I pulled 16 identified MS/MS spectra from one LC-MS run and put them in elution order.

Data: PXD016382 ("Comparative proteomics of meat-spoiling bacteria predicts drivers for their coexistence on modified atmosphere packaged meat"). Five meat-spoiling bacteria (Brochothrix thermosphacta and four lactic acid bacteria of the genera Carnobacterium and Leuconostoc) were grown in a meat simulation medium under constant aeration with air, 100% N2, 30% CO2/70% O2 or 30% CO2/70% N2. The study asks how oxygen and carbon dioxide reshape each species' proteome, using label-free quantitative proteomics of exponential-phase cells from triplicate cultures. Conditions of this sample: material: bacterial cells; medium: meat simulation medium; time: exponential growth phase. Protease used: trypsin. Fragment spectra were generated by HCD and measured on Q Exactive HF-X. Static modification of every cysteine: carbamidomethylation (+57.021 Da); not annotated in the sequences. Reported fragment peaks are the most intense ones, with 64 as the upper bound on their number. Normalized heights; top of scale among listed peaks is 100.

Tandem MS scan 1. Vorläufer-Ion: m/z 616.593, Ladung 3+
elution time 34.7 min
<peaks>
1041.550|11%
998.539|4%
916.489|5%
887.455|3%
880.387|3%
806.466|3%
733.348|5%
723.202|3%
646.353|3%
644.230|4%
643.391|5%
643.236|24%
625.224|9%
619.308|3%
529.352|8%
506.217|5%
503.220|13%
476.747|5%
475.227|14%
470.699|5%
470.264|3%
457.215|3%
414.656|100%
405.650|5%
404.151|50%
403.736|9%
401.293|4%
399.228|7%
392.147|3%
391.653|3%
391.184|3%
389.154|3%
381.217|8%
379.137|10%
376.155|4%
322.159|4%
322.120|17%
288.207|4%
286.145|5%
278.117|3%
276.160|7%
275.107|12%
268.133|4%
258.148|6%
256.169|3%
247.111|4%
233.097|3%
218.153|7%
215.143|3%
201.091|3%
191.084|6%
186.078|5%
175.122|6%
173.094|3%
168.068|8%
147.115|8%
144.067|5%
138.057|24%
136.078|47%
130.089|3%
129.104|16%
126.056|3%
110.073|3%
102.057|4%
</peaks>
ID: YWM[+15.9949]HNGYM[+15.9949]NIDDEK
Confidence in the match: 90%
Other contenders: none close
Elemental formula: C80H110N20O27S2
What each peak is:
y1	147.115
y2	276.160
y3	391.184
y4	506.217
y5	619.308
y6	733.348
y7	880.387
y1-H2O	129.104
y1-NH3	130.089
y2-H2O	258.148
a2	322.159
imm E	102.057
imm H	110.073
imm Y	136.078

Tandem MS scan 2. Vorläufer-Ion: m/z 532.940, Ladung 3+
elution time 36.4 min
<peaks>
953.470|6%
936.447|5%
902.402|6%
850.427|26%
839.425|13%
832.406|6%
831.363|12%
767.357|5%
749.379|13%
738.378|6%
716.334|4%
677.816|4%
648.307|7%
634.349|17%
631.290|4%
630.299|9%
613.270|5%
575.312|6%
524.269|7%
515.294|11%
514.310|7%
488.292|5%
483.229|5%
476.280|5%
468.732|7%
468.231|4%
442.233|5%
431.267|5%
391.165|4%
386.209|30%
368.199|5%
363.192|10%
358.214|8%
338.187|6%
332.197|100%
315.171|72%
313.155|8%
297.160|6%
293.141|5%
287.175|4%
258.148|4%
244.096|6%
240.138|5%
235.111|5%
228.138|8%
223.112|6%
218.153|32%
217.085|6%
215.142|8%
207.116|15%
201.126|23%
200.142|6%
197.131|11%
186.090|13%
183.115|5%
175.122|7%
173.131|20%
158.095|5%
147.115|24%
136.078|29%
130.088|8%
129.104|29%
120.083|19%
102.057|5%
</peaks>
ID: EKDQFVTDGTLSEK
Confidence in the match: 98%
Other contenders: none close
Elemental formula: C68H109N17O27
What each peak is:
y1	147.115
y3	363.192
y4	476.280
y6	634.349
y7	749.379
y8	850.427
b2	258.148
b5	648.307
y1-H2O	129.104
y1-NH3	130.088
b2-H2O	240.138
b4-H2O	483.229
b5-H2O	630.299
a1	102.057
internal DQF	391.165
imm F	120.083

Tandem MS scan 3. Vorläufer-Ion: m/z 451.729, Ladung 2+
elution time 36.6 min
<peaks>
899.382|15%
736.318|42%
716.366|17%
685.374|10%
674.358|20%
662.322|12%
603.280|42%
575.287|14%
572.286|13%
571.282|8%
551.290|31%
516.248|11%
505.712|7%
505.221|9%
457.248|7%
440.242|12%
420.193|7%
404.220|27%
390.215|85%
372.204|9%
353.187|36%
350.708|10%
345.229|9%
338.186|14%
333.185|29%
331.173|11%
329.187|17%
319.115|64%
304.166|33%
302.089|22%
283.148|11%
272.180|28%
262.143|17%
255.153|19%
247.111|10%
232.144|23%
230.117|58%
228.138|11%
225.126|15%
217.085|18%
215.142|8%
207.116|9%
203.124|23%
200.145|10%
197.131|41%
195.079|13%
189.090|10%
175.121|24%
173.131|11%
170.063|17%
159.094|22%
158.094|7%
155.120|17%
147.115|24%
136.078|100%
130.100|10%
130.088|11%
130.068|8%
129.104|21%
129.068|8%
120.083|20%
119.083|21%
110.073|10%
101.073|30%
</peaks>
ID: WLSPDER
Confidence in the match: 90%
Other contenders: none close
Elemental formula: C40H59N11O13
What each peak is:
y1	175.121
y2	304.166
y4	516.248
y5	603.280
y6	716.366
y1-NH3	158.094
a2	272.180
imm W	159.094

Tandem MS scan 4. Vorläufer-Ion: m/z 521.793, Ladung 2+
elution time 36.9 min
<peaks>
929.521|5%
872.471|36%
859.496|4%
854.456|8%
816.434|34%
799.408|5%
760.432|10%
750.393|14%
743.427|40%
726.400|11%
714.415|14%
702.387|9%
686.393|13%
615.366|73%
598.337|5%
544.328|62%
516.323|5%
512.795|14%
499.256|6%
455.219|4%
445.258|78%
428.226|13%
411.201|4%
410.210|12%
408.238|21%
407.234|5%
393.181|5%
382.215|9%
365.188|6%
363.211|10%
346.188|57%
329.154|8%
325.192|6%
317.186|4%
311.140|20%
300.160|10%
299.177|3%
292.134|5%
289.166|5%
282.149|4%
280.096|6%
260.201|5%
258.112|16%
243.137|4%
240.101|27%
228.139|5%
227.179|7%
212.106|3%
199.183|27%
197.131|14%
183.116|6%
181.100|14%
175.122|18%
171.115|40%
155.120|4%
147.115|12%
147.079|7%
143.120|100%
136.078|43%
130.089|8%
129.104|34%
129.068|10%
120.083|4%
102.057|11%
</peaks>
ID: GIEQAVVGNR
Confidence in the match: 99%
Other contenders: none close
Elemental formula: C43H75N15O15
What each peak is:
y1	175.122
y2	289.166
y3	346.188
y4	445.258
y5	544.328
y6	615.366
y7	743.427
y8	872.471
b2	171.115
b3	300.160
b5	499.256
y6-NH3	598.337
y7-NH3	726.400
y8-H2O	854.456
b3-H2O	282.149
b4-H2O	410.210
a2	143.120
internal EQ-H2O	240.101
internal IE	243.137
internal EQ	258.112
internal QAV	299.177
imm E	102.057

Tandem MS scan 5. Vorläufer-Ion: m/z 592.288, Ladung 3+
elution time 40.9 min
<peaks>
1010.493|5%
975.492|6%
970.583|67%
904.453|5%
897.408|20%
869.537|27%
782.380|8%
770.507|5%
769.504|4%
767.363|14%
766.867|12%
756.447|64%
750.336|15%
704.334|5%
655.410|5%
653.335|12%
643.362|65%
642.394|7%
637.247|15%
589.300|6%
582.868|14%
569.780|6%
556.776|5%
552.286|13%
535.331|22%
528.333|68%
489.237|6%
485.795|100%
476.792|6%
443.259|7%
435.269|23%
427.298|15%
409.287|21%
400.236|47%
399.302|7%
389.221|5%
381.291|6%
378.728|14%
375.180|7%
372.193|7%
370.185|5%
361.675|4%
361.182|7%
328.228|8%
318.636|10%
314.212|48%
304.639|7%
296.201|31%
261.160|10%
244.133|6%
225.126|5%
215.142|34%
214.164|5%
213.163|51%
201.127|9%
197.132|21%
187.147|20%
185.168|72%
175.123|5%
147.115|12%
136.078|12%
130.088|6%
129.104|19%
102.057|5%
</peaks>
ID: EIGTDFHASLDGQEAGK
Confidence in the match: 90%
Other contenders: none close
Elemental formula: C75H115N21O29
What each peak is:
y1	147.115
y6	589.300
y7	704.334
y9	904.453
y10	975.492
y11 2+	556.776
y15 2+	766.867
y1-H2O	129.104
y1-NH3	130.088
b2-H2O	225.126
a1	102.057
a2	215.142
y15 2+ M+1	767.363
Probable second peptide in the scan: LVTLLDKPAGR/2 at m/z 591.87, with y1 175.123, b2 213.163, b3 314.212, y4 400.236, b4 427.298, y5 528.333, y6 643.362, b6 655.410, y7 756.447, y8 869.537, y9 970.583

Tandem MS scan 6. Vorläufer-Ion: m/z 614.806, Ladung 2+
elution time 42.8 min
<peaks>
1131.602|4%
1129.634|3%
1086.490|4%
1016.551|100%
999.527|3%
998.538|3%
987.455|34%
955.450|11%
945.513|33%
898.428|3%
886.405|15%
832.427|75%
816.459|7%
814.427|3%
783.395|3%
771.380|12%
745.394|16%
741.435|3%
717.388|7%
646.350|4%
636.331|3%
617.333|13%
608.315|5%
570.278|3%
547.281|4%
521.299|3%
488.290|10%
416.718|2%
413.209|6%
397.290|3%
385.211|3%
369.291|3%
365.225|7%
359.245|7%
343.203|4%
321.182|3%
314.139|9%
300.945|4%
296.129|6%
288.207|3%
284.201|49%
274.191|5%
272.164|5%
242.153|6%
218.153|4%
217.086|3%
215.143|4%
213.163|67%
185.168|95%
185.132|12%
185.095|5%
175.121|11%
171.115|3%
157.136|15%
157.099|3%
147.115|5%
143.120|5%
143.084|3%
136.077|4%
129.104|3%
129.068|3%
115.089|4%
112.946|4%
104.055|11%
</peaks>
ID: AGITDYNEFAK
Confidence in the match: 90%
Other contenders: none close
Elemental formula: C55H81N13O19
What each peak is:
y1	147.115
y2	218.153
y3	365.225
y5	608.315
y6	771.380
y7	886.405
y8	987.455
b2	129.068
b3	242.153
b4	343.203
y1-H2O	129.104
y10-H2O 2+	570.278
imm Y	136.077

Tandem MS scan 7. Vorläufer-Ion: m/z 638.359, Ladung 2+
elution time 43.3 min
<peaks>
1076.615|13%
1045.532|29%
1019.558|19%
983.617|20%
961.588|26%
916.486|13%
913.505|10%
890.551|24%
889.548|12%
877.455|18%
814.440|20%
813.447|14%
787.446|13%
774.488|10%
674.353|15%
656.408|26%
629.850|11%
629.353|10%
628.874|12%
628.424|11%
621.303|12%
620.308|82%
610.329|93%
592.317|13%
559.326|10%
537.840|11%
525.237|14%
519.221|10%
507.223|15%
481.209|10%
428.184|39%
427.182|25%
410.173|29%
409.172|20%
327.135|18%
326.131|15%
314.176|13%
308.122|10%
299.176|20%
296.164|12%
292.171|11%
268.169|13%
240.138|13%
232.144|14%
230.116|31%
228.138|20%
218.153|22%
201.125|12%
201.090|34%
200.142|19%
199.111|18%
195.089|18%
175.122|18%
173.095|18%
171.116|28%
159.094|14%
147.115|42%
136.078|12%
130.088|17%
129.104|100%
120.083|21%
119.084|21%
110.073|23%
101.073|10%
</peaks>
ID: KQTFDPDILAK
Confidence in the match: 90%
Other contenders: none close
Elemental formula: C58H94N14O18
What each peak is:
y1	147.115
y2	218.153
y6	656.408
y9	1019.558
b5	620.308
y1-H2O	129.104
y1-NH3	130.088
y2-H2O	200.142
y2-NH3	201.125
b2-NH3	240.138
a5	592.317
precursor-H2O 2+	629.353
precursor-NH3 2+	629.850
imm Q	101.073
imm F	120.083

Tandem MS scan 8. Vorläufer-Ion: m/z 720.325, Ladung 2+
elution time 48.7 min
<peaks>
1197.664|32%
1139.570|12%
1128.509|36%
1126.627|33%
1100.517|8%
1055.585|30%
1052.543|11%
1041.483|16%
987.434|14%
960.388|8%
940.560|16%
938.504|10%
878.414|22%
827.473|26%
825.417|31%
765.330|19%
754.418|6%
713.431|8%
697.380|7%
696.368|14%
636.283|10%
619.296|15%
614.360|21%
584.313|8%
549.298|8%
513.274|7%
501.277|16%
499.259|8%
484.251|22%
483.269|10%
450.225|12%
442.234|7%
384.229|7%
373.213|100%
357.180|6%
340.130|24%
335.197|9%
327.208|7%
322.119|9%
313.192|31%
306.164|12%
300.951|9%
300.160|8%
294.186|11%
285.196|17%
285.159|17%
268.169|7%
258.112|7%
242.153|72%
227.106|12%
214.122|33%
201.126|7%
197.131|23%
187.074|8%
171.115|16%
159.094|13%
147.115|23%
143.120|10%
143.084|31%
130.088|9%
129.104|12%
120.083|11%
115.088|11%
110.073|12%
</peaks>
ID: SDHLDDYNWFK
Confidence in the match: 90%
Other contenders: none close
Elemental formula: C66H86N16O21
What each peak is:
y1	147.115
y2	294.186
y7	987.434
y8	1100.517
y9 2+	619.296
b3	340.130
b8	960.388
y1-H2O	129.104
y1-NH3	130.088
b3-H2O	322.119
imm H	110.073
imm F	120.083
imm W	159.094
Probable second peptide in the scan: AAVAADLNVLQPEK/2 at m/z 719.91, with b2 143.084, b3 242.153, b4 313.192, y3 373.213, b5 384.229, b6 499.259, y4 501.277, y5 614.360, y6 713.431, y7 827.473, y8 940.560, y9 1055.585, y10 1126.627, y11 1197.664

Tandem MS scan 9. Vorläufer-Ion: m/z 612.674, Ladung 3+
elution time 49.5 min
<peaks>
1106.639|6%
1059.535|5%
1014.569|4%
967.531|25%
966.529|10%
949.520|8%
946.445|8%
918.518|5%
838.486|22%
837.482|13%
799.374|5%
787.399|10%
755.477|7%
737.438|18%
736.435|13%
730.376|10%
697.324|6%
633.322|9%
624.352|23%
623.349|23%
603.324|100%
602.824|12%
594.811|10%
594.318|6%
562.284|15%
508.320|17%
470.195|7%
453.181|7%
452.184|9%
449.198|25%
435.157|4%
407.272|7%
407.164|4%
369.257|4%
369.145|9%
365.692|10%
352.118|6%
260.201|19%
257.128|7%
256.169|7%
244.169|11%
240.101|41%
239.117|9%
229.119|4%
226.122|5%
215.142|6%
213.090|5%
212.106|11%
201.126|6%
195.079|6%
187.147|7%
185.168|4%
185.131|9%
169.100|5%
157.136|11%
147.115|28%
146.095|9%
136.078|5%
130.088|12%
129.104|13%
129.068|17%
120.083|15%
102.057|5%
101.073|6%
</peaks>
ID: AIIAIHDTTLGPALGGCR
Confidence in the match: 90%
Other contenders: none close
Elemental formula: C79H134N24O24S
What each peak is:
y4	449.198
y5	562.284
y6	633.322
y7	730.376
y7 2+	365.692
y8	787.399
b2	185.131
b4	369.257
b11	1106.639
b9-H2O	918.518
a2	157.136

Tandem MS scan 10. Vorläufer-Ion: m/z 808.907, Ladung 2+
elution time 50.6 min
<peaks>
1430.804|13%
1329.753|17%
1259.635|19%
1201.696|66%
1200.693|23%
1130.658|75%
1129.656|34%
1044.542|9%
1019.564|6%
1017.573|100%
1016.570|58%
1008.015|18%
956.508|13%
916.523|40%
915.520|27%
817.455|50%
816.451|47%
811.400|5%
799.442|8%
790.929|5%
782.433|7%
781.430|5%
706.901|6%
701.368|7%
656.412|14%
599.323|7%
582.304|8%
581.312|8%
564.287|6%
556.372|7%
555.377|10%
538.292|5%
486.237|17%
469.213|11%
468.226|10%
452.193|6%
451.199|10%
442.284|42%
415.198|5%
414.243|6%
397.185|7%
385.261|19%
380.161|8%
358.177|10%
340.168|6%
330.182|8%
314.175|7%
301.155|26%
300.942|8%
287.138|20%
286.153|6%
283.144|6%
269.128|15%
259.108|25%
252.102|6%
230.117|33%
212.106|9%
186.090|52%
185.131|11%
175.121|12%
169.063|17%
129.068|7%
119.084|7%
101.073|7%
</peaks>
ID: SGNVSQTELYDYLK
Confidence in the match: 85%
Other contenders: none close
Elemental formula: C71H109N17O26
What each peak is:
y4	538.292
y8	1044.542
y10	1259.635
b3	259.108
b4	358.177
b4-H2O	340.168
a4	330.182
imm Q	101.073

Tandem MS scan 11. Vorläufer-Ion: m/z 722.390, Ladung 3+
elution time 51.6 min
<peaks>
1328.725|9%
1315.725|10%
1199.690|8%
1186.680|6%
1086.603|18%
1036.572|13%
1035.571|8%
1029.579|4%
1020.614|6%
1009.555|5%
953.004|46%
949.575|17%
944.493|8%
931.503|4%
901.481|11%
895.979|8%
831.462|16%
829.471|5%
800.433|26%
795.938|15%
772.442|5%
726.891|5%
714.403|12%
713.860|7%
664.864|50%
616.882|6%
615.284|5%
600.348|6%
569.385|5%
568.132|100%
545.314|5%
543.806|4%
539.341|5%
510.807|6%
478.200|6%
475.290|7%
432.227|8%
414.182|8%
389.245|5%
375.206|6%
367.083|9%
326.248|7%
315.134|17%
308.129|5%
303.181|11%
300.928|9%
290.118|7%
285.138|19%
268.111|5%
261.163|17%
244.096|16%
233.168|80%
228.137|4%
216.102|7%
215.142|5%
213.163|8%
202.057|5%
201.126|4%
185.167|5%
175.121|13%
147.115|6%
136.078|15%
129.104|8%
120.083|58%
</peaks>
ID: FINEAYVELGKENLIEQR
Confidence in the match: 99%
Other contenders: none close
Elemental formula: C97H153N25O31
What each peak is:
y1	175.121
y2	303.181
y3	432.227
y4	545.314
y6	772.442
y7	901.481
y8	1029.579
y9	1086.603
y9 2+	543.806
y10	1199.690
y10 2+	600.348
y11	1328.725
y11 2+	664.864
y12 2+	714.403
y13 2+	795.938
y14 2+	831.462
y15 2+	895.979
y16 2+	953.004
y17 2+	1009.555
b2	261.163
b3	375.206
y16-NH3 2+	944.493
a2	233.168
internal NE-CO	216.102
internal IN	228.137
internal NE	244.096
internal NEA	315.134
internal NEAY	478.200
imm F	120.083
imm Y	136.078

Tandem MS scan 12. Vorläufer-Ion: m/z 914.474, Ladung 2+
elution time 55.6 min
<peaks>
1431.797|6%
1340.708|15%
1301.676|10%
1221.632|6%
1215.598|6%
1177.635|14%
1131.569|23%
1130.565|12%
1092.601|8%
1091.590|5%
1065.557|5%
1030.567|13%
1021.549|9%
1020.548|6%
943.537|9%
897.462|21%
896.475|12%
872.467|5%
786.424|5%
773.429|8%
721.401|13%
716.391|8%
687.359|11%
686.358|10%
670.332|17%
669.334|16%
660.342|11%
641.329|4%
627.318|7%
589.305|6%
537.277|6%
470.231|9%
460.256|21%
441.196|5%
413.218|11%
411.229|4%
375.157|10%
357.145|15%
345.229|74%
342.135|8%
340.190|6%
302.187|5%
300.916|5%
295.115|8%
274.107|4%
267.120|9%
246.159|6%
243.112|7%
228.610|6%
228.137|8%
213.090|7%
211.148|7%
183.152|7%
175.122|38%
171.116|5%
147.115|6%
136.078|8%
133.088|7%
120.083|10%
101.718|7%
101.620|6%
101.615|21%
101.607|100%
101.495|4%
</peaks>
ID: TDGTIYFSGIIANNVDK
Confidence in the match: 99%
Other contenders: none close
Elemental formula: C81H126N20O28
What each peak is:
y1	147.115
y5	589.305
y6	660.342
y7	773.429
y9	943.537
y10	1030.567
y11	1177.635
y12	1340.708
b3	274.107
b4	375.157
b4-H2O	357.145
b5-H2O	470.231
b12-H2O	1221.632
imm F	120.083
imm Y	136.078

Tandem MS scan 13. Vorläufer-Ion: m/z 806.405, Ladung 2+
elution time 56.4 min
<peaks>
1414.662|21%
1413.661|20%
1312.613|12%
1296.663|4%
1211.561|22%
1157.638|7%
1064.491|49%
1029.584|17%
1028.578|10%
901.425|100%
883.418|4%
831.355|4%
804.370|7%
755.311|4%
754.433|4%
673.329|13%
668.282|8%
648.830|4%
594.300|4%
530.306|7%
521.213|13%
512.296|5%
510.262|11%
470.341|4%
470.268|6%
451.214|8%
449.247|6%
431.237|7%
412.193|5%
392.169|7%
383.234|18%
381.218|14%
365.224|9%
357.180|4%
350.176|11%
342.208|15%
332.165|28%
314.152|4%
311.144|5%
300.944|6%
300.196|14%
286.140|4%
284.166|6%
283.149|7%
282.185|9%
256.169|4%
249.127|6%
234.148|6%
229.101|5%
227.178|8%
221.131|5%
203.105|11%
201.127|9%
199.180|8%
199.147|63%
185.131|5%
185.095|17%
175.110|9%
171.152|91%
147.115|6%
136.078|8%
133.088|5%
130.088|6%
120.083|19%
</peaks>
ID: VVTTFYPMYEFSK
Confidence in the match: 99%
Other contenders: none close
Elemental formula: C78H110N14O21S
What each peak is:
y1	147.115
y2	234.148
y3	381.218
y4	510.262
y5	673.329
y6	804.370
y7	901.425
y7 2+	451.214
y8	1064.491
y9	1211.561
y10	1312.613
y11	1413.661
b2	199.147
b3	300.196
y1-NH3	130.088
y7-H2O	883.418
b3-H2O	282.185
b4-H2O	383.234
b5-H2O	530.306
a2	171.152
internal TT-CO	175.110
internal TT-H2O	185.095
internal VT	201.127
internal TT	203.105
internal TF-CO	221.131
internal TF	249.127
internal FY-CO	283.149
internal FY	311.144
internal TTF-H2O	332.165
internal TTF	350.176
internal YPM	392.169
internal TFY	412.193
internal VTTF	449.247
internal PMYE	521.213
internal PMYEF	668.282
imm F	120.083
imm Y	136.078
y11 M+1	1414.662

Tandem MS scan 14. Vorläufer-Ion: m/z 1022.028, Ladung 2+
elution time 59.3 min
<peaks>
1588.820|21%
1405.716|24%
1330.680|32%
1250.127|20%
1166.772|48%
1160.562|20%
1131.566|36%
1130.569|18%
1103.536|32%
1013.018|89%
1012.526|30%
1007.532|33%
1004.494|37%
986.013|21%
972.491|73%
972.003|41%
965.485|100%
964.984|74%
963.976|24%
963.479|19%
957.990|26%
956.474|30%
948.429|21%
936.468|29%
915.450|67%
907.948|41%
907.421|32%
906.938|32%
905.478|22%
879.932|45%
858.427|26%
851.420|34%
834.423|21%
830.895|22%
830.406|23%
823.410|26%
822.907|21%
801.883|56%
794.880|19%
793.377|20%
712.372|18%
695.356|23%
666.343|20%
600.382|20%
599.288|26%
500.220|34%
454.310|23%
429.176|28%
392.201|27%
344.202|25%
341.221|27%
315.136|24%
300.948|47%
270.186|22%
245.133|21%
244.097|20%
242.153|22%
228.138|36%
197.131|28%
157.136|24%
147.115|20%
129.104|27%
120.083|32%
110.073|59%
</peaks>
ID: VPFFFGGSADLAGSNNTTIK
Confidence in the match: 90%
Other contenders: none close
Elemental formula: C93H139N23O29
What each peak is:
y1	147.115
y9	905.478
y15	1405.716
y19 2+	972.491
b2	197.131
b3	344.202
b6	695.356
y1-H2O	129.104
y14-H2O	1330.680
y14-NH3 2+	666.343
y18-NH3 2+	915.450
y19-H2O 2+	963.479
y19-NH3 2+	963.976
precursor-H2O 2+	1013.018
internal LAG	242.153
internal PFF	392.201
imm F	120.083

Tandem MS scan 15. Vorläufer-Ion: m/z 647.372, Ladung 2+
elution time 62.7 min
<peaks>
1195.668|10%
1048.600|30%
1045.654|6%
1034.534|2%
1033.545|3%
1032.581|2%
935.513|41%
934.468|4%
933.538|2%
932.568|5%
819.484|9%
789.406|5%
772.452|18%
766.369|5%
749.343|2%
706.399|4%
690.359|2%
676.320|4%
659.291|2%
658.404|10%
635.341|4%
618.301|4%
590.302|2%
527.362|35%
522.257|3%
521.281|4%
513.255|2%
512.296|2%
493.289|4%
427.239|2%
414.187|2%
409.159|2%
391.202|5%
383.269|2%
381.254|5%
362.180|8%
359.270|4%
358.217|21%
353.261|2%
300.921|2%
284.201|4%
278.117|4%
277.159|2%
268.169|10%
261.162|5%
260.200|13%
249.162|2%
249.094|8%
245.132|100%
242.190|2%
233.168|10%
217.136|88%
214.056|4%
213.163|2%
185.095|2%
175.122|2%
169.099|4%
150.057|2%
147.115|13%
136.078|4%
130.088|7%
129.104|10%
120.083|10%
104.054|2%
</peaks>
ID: TM[+15.9949]LILAIFAER
Confidence in the match: 90%
Other contenders: none close
Elemental formula: C59H100N14O16S
What each peak is:
y1	175.122
y6	706.399
y7	819.484
y8	932.568
y9	1045.654
b2	249.094
b3	362.180
b2-CH4SO	185.095
imm M	104.054
imm F	120.083

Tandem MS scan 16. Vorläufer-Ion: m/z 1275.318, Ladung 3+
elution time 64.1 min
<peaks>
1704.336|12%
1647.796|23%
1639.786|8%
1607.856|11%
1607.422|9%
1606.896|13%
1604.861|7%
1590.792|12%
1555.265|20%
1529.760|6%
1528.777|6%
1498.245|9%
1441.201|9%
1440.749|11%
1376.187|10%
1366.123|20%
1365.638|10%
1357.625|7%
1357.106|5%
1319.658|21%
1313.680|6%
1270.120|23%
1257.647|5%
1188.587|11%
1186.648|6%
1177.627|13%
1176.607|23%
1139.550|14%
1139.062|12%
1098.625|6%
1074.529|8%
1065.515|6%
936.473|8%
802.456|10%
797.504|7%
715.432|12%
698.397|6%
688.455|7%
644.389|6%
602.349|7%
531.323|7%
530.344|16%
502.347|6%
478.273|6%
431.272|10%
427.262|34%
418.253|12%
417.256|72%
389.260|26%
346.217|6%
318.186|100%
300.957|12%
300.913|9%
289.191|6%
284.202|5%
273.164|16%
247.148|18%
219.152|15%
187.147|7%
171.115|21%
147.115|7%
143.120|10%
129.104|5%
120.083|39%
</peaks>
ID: AVFVINANDEIVYVEYLDEVTNHPNYEAAIEAAK
Confidence in the match: 90%
Other contenders: none close
Elemental formula: C173H259N41O57
What each peak is:
y1	147.115
y3	289.191
y5	531.323
y11	1176.607
y12	1313.680
y14	1528.777
y19 2+	1074.529
y20 2+	1139.062
y21 2+	1188.587
y22 2+	1270.120
y23 2+	1319.658
y24 2+	1376.187
y26 2+	1498.245
y27 2+	1555.265
y28 2+	1590.792
y29 2+	1647.796
y30 2+	1704.336
b2	171.115
b3	318.186
b4	417.256
b5	530.344
b6	644.389
b7	715.432
y1-H2O	129.104
y19-H2O 2+	1065.515
b7-NH3	698.397
a2	143.120
a4	389.260
a5	502.347
internal VF-CO	219.152
internal VF	247.148
internal VFV	346.217
imm F	120.083